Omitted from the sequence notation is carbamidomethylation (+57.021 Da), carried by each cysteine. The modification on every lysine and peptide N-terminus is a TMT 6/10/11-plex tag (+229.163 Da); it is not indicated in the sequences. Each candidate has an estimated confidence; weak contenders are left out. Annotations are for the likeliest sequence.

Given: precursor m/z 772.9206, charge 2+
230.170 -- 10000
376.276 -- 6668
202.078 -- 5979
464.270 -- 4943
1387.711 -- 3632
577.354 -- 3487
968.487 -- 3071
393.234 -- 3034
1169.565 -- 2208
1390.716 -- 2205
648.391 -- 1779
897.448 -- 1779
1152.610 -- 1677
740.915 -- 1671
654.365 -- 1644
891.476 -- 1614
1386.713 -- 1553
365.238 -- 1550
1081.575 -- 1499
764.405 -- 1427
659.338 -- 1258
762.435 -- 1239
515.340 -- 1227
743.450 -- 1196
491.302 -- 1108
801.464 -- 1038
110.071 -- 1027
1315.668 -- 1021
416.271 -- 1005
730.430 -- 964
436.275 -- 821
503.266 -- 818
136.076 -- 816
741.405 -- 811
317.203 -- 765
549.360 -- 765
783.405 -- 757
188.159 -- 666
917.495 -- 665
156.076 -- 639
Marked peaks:
376.276	y1
491.302	y2
654.365	y3
783.405	y4
897.448	y5
968.487	y6
1081.575	y7
1152.610	y8
393.234	b1
464.270	b2
577.354	b3
648.391	b4
762.435	b5
891.476	b6
1169.565	b8
365.238	a1
436.275	a2
549.360	a3
764.405	precursor-NH3²⁺
136.076	immonium Y
230.170	tag ion
Best candidate: YAIANEYDK
Chance of being right: 99%
Lower-ranked matches: none
Formula: C65[13C]8H111N13[15N]2O21
Precursor error: -1.4 ppm
Intensity explained: 65%
Bond coverage: 8 of 8
Observed mass: 1543.827 Da
Stretches of unproven order: none

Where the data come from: Sample organism: Chryseobacterium sp. P567. Conditions of this sample: strain: WX1; material: cells; time: 24 h; medium: doxycycline degradation medium. The proteins were cleaved with trypsin. Instrument and fragmentation method: Orbitrap Exploris 480, HCD.